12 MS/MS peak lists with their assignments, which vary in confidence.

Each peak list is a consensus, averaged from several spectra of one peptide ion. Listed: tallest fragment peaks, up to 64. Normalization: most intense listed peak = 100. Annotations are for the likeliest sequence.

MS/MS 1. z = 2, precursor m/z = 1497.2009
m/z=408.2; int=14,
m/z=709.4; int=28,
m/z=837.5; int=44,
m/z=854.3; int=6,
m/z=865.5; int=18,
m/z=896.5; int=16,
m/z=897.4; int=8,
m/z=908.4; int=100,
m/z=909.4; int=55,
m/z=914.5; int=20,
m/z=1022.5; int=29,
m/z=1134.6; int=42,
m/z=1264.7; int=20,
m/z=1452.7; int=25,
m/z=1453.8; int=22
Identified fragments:
709.4 y6
837.5 y7 +Q
908.4 y8 +A
1134.6 y10 +LL
914.5 b9
896.5 b9-H2O
909.4 y8 isotope
Peptide: LLSPSTADEIWNEC[+57.0215]NELLAQDNFSAR
Match probability: 0.60

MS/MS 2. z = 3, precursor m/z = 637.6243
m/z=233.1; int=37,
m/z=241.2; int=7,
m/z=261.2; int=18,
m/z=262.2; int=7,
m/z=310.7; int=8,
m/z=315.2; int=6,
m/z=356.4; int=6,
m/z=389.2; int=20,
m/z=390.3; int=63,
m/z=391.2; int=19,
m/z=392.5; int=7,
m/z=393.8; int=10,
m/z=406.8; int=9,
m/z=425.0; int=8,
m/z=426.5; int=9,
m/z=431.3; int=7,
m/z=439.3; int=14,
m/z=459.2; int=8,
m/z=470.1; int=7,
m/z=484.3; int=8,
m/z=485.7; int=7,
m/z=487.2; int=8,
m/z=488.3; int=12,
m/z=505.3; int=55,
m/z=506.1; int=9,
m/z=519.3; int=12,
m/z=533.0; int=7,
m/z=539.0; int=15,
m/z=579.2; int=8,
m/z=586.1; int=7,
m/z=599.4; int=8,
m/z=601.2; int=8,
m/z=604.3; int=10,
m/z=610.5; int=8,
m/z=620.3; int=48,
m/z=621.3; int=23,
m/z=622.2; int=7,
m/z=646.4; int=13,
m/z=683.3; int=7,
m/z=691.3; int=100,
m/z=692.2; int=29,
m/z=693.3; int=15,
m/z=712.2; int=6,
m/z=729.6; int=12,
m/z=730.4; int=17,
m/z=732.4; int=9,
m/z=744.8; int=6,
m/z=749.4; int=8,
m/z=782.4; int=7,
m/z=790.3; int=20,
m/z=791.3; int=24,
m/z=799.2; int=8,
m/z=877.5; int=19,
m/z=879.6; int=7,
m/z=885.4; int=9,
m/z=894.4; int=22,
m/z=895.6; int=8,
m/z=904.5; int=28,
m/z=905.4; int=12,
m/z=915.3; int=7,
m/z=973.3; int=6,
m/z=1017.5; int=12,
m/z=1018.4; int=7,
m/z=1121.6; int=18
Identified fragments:
390.3 y4
505.3 y5 +N[+0.9840]
620.3 y6 +D
310.7 y6++
691.3 y7 +A
790.3 y8 +V
904.5 y9 +N
1017.5 y10 +L
261.2 b2 +M[+15.9949]I
389.2 b3 +Q
894.4 b7
1121.6 b9 +LN
487.2 y5-H2O
488.3 y5-NH3
730.4 b6-NH3
877.5 b7-NH3
233.1 a2
646.4 b5 or b11++
391.2 y4 isotope
506.1 y5 isotope
621.3 y6 isotope
692.2 y7 isotope
895.6 b7 isotope
905.4 y9 isotope
1018.4 y10 isotope
Peptide: M[+15.9949]IQEQTM[+15.9949]LNVADN[+0.9840]SGAR
Match probability: 0.99

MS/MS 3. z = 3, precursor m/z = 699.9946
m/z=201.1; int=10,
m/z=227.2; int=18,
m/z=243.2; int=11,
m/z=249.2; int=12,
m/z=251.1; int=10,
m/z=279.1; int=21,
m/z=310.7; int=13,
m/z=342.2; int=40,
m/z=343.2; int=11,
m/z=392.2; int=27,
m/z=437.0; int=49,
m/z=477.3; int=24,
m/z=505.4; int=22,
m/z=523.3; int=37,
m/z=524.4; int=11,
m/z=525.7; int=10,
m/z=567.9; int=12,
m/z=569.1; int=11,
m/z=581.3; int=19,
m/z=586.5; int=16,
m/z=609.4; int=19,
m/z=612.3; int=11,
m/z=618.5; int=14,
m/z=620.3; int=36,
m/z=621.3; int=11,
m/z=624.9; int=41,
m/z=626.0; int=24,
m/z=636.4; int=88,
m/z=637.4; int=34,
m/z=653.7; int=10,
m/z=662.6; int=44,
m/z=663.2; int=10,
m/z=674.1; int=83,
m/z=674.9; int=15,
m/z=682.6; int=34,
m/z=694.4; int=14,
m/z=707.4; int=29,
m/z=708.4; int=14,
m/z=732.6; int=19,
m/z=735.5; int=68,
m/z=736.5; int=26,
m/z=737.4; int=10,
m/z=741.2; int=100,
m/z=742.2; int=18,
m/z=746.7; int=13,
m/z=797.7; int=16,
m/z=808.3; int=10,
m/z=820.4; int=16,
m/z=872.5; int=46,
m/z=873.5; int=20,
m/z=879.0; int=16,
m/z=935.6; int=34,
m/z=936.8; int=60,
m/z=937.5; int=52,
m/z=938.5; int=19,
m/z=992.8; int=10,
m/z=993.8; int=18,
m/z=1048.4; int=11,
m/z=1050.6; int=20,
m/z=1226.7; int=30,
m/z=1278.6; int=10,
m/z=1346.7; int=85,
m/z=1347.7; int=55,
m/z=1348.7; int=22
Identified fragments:
392.2 y3 +GC[+57.0215]R
523.3 y4 +M
620.3 y5 +P
310.7 y5++
707.4 y6 +S
820.4 y7 +I
935.6 y8 +D
1048.4 y9 +I
581.3 y10++ +I
992.8 y18++
808.3 b8
937.5 b9 +E
1050.6 b10 +I
525.7 b10++
1278.6 b12 +ID
694.4 parent-H2O+++
524.4 y4 isotope
621.3 y5 isotope
708.4 y6 isotope
938.5 b9 isotope
Peptide: NHLN[+0.9840]GN[+0.9840]GVEIIDISPMGC[+57.0215]R
Match probability: 0.60
Also possible: N[+0.9840]HLN[+0.9840]GNGVEIIDISPMGC[+57.0215]R, probability 0.20; N[+0.9840]HLNGN[+0.9840]GVEIIDISPMGC[+57.0215]R, probability 0.15
The doubt is over which residue is modified.

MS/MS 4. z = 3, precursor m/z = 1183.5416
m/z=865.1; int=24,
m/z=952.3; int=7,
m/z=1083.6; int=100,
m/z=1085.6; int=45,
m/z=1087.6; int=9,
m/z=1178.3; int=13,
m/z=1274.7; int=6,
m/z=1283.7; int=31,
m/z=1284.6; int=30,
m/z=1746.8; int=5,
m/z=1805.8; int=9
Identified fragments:
1283.7 y22++
Peptide: LFNHLENNQSQSN[+0.9840]GGYPPYNVELVDENHYR
Match probability: 0.20
Also possible: LFNHLENN[+0.9840]QSQSNGGYPPYNVELVDENHYR, probability 0.15; LFNHLENNQSQSNGGYPPYNVELVDEN[+0.9840]HYR, probability 0.10; LFN[+0.9840]HLENNQSQSNGGYPPYNVELVDENHYR, probability 0.05
The doubt is over which residue is modified.

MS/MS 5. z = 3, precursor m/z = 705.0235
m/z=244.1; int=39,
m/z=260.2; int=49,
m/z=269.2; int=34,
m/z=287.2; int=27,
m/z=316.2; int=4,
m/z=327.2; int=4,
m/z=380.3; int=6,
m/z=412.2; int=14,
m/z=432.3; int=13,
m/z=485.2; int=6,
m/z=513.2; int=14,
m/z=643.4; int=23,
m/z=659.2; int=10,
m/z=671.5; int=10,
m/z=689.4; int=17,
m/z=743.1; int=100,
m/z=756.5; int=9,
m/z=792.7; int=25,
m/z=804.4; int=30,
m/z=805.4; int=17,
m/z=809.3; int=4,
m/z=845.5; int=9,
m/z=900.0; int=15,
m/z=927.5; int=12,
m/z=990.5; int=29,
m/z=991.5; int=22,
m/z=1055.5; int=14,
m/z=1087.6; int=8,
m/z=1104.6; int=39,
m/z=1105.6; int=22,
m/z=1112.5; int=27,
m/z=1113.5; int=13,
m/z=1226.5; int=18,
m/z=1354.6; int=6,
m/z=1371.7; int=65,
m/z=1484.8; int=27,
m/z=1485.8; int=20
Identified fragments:
260.2 y2 +LK
432.3 y4 +GD
689.4 y6 +EK
804.4 y7 +D
990.5 y8 +W
1104.6 y9 +N
1371.7 y12 +GPL
1484.8 y13 +I
743.1 y13++
792.7 y14++ +V
900.0 y16++ +NT
643.4 y18+++ +GA
244.1 b3 +AN[+0.9840]G
927.5 b18++
671.5 y6-H2O
1087.6 y9-NH3
1354.6 y12-NH3
412.2 b5-NH3
513.2 b6-NH3
287.2 a4
805.4 y7 isotope
991.5 y8 isotope
1105.6 y9 isotope
1485.8 y13 isotope
Peptide: AN[+0.9840]GANTVIGPLNWDEKGDLK
Match probability: 0.98

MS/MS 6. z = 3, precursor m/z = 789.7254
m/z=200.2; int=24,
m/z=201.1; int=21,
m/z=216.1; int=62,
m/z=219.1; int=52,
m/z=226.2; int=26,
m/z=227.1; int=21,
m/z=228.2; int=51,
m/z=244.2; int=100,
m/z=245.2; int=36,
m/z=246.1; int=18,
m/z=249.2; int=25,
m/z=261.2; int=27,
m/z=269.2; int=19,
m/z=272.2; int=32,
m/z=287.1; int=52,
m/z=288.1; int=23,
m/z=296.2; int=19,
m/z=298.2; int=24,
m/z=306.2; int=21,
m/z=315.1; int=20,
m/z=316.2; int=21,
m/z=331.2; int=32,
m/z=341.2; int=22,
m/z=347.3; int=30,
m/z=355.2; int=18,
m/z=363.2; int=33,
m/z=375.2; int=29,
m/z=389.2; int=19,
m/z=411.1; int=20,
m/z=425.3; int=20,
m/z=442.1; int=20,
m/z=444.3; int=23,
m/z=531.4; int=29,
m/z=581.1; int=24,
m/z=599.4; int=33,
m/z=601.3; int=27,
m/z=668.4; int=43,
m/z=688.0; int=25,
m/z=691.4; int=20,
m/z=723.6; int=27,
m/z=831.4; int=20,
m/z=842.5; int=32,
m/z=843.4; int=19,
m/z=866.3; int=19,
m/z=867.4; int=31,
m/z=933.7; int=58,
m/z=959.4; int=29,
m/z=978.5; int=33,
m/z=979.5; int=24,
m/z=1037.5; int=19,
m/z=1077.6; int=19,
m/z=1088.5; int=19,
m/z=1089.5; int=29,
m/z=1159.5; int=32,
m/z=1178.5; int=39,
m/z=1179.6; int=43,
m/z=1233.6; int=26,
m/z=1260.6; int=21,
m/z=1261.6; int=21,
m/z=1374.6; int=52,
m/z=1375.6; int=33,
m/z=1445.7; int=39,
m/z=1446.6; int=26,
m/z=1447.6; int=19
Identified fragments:
244.2 y2 +PK
331.2 y3 +S
444.3 y4 +I
531.4 y5 +S
668.4 y6 +H
831.4 y7 +Y
959.4 y8 +Q
1088.5 y9 +E
1159.5 y10 +A
1260.6 y11 +T
1374.6 y12 +N
688.0 y12++
1445.7 y13 +A
723.6 y13++
219.1 b2 +AF
306.2 b3 +S
226.2 y2-H2O
1089.5 b10-H2O
1375.6 y12 isotope
1446.6 y13 isotope
Peptide: AFSQFLN[+0.9840]LANTAEQYHSISPK
Match probability: 0.55
Also possible: AFSQFLNLAN[+0.9840]TAEQYHSISPK, probability 0.40
The doubt is over which residue is modified.

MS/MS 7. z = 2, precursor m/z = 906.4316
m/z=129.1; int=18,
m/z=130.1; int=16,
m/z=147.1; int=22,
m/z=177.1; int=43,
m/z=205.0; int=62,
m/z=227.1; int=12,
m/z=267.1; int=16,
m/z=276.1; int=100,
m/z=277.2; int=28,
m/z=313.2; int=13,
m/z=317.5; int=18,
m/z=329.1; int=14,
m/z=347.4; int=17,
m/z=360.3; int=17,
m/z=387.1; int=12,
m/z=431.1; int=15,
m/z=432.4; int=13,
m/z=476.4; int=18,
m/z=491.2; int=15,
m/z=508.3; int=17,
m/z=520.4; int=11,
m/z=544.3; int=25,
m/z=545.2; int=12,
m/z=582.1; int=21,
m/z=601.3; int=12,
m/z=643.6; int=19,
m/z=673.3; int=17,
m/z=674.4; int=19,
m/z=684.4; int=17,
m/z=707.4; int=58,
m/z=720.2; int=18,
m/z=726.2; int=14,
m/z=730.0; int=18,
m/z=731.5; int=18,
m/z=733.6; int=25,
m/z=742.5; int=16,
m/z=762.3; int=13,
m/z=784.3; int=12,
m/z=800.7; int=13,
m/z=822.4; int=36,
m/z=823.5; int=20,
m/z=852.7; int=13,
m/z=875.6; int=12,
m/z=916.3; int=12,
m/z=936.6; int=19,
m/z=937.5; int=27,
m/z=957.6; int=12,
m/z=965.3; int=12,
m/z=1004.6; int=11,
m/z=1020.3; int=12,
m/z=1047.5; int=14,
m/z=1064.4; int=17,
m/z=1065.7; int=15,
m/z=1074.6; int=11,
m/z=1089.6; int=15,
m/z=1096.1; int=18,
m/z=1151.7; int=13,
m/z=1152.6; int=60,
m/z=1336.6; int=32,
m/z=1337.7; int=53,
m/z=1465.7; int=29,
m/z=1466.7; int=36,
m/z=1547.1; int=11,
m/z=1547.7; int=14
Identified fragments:
147.1 y1 +K
431.1 y4 +NGL
544.3 y5 +L
707.4 y6 +Y
822.4 y7 +N[+0.9840]
936.6 y8 +N
1064.4 y9 +Q
1151.7 y10 +S
1336.6 y12 +GQ
1465.7 y13 +E
733.6 y13++
205.0 b2 +GF
276.1 b3 +A
129.1 y1-H2O
1047.5 y9-NH3
329.1 b4-H2O
177.1 a2
545.2 y5 isotope
823.5 y7 isotope
Peptide: GFAAEGQSQNN[+0.9840]YLNGLK
Match probability: 0.80
Also possible: GFAAEGQSQNNYLN[+0.9840]GLK, probability 0.15
The doubt is over which residue is modified.

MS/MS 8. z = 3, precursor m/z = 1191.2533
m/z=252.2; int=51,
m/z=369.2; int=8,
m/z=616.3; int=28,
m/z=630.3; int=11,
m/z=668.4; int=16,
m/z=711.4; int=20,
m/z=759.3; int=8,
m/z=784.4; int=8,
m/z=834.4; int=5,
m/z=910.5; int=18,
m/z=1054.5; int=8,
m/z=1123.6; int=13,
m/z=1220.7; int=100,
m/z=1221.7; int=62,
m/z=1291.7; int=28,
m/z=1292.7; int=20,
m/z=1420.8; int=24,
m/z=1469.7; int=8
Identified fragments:
668.4 y6
910.5 y8 +EI
1123.6 y11 +AAA
1220.7 y12 +P
1291.7 y13 +A
1420.8 y14 +E
630.3 b6
1054.5 b10
369.2 y3-H2O
1221.7 y12 isotope
1292.7 y13 isotope
Peptide: AAPMMQQPAQSNAAAPATVPSMEAPAAAEISGHIVR
Match probability: 0.60

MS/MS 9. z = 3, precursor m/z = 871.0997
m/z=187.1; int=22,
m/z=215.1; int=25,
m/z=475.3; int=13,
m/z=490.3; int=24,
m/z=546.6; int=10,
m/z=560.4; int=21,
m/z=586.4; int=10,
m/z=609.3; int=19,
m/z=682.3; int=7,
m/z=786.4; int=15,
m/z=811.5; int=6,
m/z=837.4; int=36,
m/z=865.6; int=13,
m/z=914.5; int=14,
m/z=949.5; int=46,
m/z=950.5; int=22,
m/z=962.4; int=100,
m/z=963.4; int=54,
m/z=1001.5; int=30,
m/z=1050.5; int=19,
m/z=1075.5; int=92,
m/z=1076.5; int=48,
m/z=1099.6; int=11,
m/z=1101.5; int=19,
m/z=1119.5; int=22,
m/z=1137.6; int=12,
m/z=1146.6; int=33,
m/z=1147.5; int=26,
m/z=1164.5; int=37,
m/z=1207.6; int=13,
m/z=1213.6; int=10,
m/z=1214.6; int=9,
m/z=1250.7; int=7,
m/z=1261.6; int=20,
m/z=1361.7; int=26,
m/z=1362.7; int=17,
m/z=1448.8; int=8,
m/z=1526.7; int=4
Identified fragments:
962.4 y8
1075.5 y9 +L
1146.6 y10 +A
1361.7 y12 +TN
609.3 b5
949.5 b8 +QVI
475.3 b8++
1050.5 b9 +T
1137.6 b10 +S
1250.7 b11 +L
586.4 y5-NH3
1119.5 b10-H2O
560.4 b10-H2O++
950.5 b8 isotope
963.4 y8 isotope
1076.5 y9 isotope
1147.5 y10 isotope
1362.7 y12 isotope
Peptide: NN[+0.9840]EHIQVITSLTNALDDESVIER
Match probability: 0.60
Also possible: N[+0.9840]NEHIQVITSLTNALDDESVIER, probability 0.25
The doubt is over which residue is modified.

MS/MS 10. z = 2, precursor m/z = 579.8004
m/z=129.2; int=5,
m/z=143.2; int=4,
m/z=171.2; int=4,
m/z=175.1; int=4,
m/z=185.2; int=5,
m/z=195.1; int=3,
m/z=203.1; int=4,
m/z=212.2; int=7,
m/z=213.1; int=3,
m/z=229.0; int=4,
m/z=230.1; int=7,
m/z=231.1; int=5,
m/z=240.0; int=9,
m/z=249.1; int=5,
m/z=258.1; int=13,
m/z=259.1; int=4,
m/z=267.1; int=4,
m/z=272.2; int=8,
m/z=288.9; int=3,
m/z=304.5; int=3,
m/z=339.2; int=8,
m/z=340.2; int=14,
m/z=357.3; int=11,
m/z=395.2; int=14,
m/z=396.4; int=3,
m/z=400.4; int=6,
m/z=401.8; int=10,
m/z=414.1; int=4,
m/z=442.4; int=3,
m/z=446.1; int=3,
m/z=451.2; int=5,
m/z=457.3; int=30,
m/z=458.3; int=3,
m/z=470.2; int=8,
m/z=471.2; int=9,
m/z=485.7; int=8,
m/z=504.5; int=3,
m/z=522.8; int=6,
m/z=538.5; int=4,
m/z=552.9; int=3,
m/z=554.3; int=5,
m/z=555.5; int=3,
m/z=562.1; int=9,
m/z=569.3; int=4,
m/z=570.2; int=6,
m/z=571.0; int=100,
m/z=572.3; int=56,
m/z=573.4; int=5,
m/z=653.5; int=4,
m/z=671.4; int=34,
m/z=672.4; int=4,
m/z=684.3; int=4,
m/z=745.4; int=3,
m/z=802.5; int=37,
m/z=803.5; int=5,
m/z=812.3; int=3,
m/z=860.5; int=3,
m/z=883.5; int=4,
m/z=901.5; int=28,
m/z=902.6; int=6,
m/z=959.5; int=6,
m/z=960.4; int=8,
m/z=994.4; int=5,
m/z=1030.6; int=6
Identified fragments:
175.1 y1 +R
272.2 y2 +P
400.4 y3 +K
457.3 y4 +G
572.3 y5 +N[+0.9840]
671.4 y6 +V
802.5 y7 +M
401.8 y7++
901.5 y8 +V
1030.6 y9 +E
258.1 b2 +QE
357.3 b3 +V
883.5 y8-H2O
240.0 b2-H2O
339.2 b3-H2O
340.2 b3-NH3
470.2 b4-H2O
471.2 b4-NH3
569.3 b5-H2O
684.3 b6-H2O
230.1 a2
571.0 parent-H2O++
458.3 y4 isotope
573.4 y5 isotope
672.4 y6 isotope
803.5 y7 isotope
902.6 y8 isotope
Peptide: QEVMVN[+0.9840]GKPR
Match probability: 0.99

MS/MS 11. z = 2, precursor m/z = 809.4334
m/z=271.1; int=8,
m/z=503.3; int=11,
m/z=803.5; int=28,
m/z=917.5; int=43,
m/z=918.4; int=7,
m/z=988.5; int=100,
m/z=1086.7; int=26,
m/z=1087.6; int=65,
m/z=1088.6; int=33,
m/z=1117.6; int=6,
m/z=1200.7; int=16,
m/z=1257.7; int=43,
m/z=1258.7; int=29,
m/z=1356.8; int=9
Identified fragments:
917.5 y8
988.5 y9 +A
1087.6 y10 +V
1200.7 y11 +L
1257.7 y12 +G
1356.8 y13 +V
503.3 a5
918.4 y8 isotope
1088.6 y10 isotope
1258.7 y12 isotope
Peptide: FNVGLVAITDVQN[+0.9840]AR
Match probability: 0.90

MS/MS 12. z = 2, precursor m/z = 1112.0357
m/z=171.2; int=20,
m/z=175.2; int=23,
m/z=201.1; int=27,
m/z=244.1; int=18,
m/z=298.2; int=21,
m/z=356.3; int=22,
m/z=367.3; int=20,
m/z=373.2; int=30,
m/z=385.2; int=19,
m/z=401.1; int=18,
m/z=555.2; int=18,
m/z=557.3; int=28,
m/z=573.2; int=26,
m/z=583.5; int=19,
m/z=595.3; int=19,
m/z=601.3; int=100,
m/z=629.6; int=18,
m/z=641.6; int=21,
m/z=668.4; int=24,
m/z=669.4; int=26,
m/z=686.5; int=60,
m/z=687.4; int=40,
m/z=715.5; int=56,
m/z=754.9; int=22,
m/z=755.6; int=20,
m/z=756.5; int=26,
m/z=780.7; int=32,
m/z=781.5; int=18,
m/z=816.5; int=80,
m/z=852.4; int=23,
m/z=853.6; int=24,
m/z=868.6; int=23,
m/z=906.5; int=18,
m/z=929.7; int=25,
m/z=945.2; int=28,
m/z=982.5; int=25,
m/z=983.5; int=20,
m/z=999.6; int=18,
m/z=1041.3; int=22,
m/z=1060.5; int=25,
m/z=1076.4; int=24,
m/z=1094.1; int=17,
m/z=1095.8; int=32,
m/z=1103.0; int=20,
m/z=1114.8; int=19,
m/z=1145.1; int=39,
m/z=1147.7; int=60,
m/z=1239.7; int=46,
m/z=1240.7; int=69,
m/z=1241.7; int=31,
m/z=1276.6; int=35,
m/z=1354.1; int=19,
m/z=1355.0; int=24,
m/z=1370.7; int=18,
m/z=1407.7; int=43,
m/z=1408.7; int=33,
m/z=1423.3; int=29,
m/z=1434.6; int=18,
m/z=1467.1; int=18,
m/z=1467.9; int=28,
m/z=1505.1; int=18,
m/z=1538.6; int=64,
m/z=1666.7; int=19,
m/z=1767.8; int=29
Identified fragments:
175.2 y1 +R
373.2 y3 +PT
601.3 y5 +PM
715.5 y6 +N
929.7 y8 +IT
1060.5 y9 +M
1147.7 y10 +S
1276.6 y11 +E
1538.6 y13 +MM
1666.7 y14 +Q
1767.8 y15 +T
171.2 b2 +AV
385.2 b4 +IT
557.3 b6 +AT
356.3 y3-NH3
367.3 b4-H2O
668.4 b7-NH3
816.5 y7 or b8
1076.4 b10 or y19++
1407.7 y12 or b13
1103.0 parent-H2O++
Peptide: AVITATQMMESMITNPMPTR
Match probability: 0.99

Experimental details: Sample organism: Escherichia coli. Tandem mass spectra were obtained by HCD. Fragment masses are of low resolution, good to about 0.5 m/z.